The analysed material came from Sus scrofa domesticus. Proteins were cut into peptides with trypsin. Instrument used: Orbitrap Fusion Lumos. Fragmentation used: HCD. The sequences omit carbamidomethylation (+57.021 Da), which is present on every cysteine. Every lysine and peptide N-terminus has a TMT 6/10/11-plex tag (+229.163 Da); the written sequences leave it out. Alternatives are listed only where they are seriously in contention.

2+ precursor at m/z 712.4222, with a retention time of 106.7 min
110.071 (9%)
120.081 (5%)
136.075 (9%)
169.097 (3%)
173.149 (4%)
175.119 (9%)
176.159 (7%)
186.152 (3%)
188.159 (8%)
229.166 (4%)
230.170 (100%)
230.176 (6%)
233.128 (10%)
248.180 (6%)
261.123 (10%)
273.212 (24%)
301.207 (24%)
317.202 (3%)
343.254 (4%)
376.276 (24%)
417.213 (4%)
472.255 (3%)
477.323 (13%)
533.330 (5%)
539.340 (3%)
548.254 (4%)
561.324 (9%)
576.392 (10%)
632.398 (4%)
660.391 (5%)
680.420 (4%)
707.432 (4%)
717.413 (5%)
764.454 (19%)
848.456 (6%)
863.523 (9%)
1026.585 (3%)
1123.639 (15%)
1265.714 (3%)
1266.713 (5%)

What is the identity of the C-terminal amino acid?
Lysine, i.e. K.

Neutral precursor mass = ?
1422.830 Da, found by subtracting 1.00728 from the m/z and multiplying the difference by 2.

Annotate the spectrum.
376.276 → y1
477.323 → y2
576.392 → y3
707.432 → y4
764.454 → y5
863.523 → y6
1026.585 → y7
1123.639 → y8
301.207 → b1
561.324 → b3
660.391 → b4
717.413 → b5
848.456 → b6
273.212 → a1
533.330 → a3
632.398 → a4
233.128 → int(PY-CO)
261.123 → int(PY)
417.213 → int(PYVG)
548.254 → int(PYVGM)
136.075 → Imm-Y
230.170 → cleaved tag

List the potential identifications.
APYVGMVTK [99%]

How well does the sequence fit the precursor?
That is an error of -0.8 ppm, since the calculated m/z is 712.4228.

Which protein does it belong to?
CCR4-NOT transcription complex subunit 2 (CNOT2, A0A8D1RZP3), residues 294 to 302 (not unique: other genes encoding it, 2).

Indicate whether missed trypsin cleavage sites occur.
There are none.

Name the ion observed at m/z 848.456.
mz=848.456; ion=b6; description=the first 6 residues (APYVGM), charge 1+